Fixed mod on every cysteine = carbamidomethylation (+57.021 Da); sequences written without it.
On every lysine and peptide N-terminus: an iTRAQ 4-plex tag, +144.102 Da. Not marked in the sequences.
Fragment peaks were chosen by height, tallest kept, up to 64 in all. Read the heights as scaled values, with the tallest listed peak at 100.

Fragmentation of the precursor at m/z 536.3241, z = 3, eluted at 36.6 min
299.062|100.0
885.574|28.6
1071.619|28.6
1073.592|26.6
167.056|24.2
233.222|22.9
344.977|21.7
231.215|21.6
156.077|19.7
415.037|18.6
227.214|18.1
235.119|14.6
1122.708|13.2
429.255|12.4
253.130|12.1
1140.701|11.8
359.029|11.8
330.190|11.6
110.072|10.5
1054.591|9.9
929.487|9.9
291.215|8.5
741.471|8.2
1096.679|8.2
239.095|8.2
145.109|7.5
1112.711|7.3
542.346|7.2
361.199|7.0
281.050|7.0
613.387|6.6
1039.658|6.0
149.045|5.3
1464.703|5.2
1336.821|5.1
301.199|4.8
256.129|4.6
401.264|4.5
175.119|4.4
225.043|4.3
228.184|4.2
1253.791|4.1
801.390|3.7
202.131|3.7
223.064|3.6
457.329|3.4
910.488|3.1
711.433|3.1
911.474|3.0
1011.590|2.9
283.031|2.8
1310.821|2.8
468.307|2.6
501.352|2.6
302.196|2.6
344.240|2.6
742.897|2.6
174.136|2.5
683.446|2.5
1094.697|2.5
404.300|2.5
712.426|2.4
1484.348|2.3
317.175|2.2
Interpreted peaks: 156.077 is y1 +H, 253.130 is y2 +P, 202.131 is b1 +G, 330.190 is b2 +Q, 429.255 is b3 +V, 542.346 is b4 +L, 613.387 is b5 +A, 885.574 is b6 +K, 1039.658 is b8 +PG, 1140.701 is b9 +T, 1253.791 is b10 +I, 235.119 is y2-H2O, 1122.708 is b9-H2O, 1336.821 is b11-H2O, 174.136 is a1, 302.196 is a2, 401.264 is a3, 1112.711 is a9, 256.129 is internal PGT, 457.329 is internal LAK, 110.072 is imm H, 145.109 is intact tag
Candidate sequences:
1. GQVLAKPGTITPH: 99%
Modifications: only the fixed ones; Formula: C67[13C]6H123N19[15N]2O19; Precursor mass error: +3.6 ppm; Intensity explained: 31%; Bonds covered: 11 of 12; Protein: Elongation factor Tu (tuf1, Q5F5Q8); Location: 290-302; Protein's organism: Neisseria gonorrhoeae; Measured neutral mass: 1605.950 Da; Order not shown by the fragments: P7-G8

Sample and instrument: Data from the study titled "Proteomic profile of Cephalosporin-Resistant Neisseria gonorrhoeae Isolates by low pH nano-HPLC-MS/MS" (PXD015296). Sample source (organism): Neisseria gonorrhoeae. Experimental condition: material: cells; medium: GC agar; time: 20 h growth; extract: whole-cell lysate, tryptic peptides; itraq channels: reference strain ATCC 49226 (114) and three cephalosporin-resistant clinical isolates (115, 116, 117). The digest was prepared with trypsin. Spectra were acquired on Q Exactive.